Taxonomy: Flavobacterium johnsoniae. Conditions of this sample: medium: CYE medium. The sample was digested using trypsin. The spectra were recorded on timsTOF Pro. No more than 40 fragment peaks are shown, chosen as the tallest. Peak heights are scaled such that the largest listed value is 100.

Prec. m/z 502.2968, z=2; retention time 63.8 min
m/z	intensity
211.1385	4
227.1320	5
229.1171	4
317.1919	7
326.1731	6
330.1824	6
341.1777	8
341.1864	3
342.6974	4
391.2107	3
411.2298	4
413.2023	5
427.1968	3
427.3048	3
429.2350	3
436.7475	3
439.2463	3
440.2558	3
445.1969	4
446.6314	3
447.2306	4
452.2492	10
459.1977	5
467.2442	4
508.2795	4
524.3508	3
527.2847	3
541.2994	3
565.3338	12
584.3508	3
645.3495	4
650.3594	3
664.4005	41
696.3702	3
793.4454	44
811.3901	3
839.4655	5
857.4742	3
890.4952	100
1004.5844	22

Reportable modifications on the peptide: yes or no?
No, there is none to report.

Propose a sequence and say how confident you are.
LPEVISFAK [confident, 99%]

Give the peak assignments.
890.4952 y8, 793.4454 y7, 664.4005 y6, 565.3338 y5, 452.2492 y4, 326.1731 internal-PEV, 839.4655 b8-H2O, 229.1171 internal-EV, 857.4742 b8, 429.2350 internal-EVIS, 436.7475 y8-H2O^2

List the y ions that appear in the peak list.
y4, y5, y6, y7 and y8.

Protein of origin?
SusC/RagA family TonB-linked outer membrane protein (BKM63_11320, A0A1J7CKU4), residues 647 to 655.

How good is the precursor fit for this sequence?
Error in ppm: +4.0 (calculated m/z 502.2948).

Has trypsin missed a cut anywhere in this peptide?
No, none.